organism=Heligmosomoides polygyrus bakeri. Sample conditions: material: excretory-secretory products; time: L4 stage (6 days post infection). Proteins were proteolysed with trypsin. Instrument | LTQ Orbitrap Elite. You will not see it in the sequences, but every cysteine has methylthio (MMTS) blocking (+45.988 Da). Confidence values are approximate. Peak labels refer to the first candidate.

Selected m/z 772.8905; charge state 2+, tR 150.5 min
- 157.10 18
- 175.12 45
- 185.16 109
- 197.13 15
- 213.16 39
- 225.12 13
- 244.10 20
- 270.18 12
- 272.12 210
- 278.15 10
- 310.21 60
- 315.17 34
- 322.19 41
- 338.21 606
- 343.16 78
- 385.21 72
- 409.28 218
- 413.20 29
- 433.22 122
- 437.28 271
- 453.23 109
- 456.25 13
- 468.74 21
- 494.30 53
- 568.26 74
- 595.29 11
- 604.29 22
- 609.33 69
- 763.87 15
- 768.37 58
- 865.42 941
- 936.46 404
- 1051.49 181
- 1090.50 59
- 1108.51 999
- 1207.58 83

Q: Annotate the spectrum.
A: 157.10 is int. VG | 175.12 is y1 | 197.13 is a2 | 213.16 is int. LV | 225.12 is b2 | 270.18 is int. LVG | 272.12 is int. VGD | 310.21 is a3 | 322.19 is y2 | 338.21 is b3 | 343.16 is int. VGDA | 385.21 is int. LVGD | 409.28 is a4 | 413.20 is int. PSLD | 433.22 is y7^2 | 437.28 is b4 | 453.23 is y3 | 468.74 is y8^2 | 494.30 is b5 | 568.26 is y4 | 595.29 is y11-18^2 | 604.29 is y11^2 | 609.33 is b6 | 768.37 is y6 | 865.42 is y7 | 936.46 is y8 | 1051.49 is y9 | 1090.50 is y10-18 | 1108.51 is y10 | 1207.58 is y11

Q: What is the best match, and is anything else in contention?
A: (pyro)-QILVGDAPSLDMFR (99%)

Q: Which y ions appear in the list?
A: y1, y2, y3, y4, y6, y7, y8, y9, y10 and y11.

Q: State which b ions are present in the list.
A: b2, b3, b4, b5 and b6.

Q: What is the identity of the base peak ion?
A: m/z 1108.51: y10, the last 10 residues (GDAPSLDMFR), charge 1+.

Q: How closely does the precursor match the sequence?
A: The calculated value is m/z 772.8925, and the resulting error is -2.6 ppm.